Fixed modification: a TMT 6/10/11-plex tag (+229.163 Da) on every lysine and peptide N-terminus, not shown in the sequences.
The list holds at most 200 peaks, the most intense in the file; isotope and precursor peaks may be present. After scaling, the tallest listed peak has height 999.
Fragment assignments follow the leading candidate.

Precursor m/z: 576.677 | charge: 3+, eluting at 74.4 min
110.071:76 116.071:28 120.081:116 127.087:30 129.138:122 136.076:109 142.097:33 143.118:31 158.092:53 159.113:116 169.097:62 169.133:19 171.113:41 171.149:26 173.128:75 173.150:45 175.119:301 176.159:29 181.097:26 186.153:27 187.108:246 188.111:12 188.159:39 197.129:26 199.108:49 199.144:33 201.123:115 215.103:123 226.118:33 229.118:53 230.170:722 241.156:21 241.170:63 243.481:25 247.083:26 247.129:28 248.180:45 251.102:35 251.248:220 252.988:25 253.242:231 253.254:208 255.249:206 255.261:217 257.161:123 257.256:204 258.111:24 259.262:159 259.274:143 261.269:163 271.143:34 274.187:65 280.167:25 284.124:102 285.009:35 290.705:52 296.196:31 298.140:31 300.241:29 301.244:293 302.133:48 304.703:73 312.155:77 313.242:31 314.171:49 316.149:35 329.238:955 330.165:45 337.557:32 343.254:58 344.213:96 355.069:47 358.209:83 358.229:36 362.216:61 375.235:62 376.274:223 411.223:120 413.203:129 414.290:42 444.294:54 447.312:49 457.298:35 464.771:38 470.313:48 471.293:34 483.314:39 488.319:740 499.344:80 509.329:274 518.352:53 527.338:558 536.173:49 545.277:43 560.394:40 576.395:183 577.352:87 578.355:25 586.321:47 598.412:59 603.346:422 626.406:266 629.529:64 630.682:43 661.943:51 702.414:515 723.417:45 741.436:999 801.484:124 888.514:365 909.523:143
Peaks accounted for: 175.119 = y1 +R; 274.187 = y2 +V; 375.235 = y3 +T; 488.319 = y4 +L; 603.346 = y5 +D; 702.414 = y6 +V; 801.484 = y7 +V; 888.514 = y8 +S; 329.238 = b1 +V; 527.338 = b3 +PT; 626.406 = b4 +V; 741.436 = b5 +D; 158.092 = y1-NH3; 257.161 = y2-NH3; 358.209 = y3-NH3; 470.313 = y4-H2O; 471.293 = y4-NH3; 586.321 = y5-NH3; 509.329 = b3-H2O; 723.417 = b5-H2O; 909.523 = b7-H2O; 301.244 = a1; 499.344 = a3; 598.412 = a4; 159.113 = int(VS-CO); 169.097 = int(VS-H2O); 171.113 = int(PT-CO); 171.149 = int(VV-CO); 173.128 = int(TV-CO); 181.097 = int(PT-H2O); 187.108 = int(VS); 199.108 = int(PT); 199.144 = int(VV); 201.123 = int(TV); 215.103 = int(VD); 229.118 = int(DL); 284.124 = int(DVS-H2O); 298.140 = int(TVD-H2O); 302.133 = int(DVS); 312.155 = int(DLT-H2O); 314.171 = int(VDV); 316.149 = int(TVD); 330.165 = int(DLT); 413.203 = int(PTVD); 230.170 = cleaved tag; 129.138 = tag reporter; 188.111 = int(VS) isotope
Match: VPTVDVSVVDLTVR
P(correct): 99%
Other contenders: none
Modifications: only the fixed ones
Matched intensity: 66%
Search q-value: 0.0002
Precursor neutral mass: 1727.009 Da

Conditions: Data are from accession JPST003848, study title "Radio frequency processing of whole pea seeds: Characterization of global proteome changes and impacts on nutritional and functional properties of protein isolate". Organism: Lathyrus oleraceus subsp. oleraceus. Experimental condition: material: seed protein isolate. Digested with trypsin. Spectra were acquired on Q Exactive.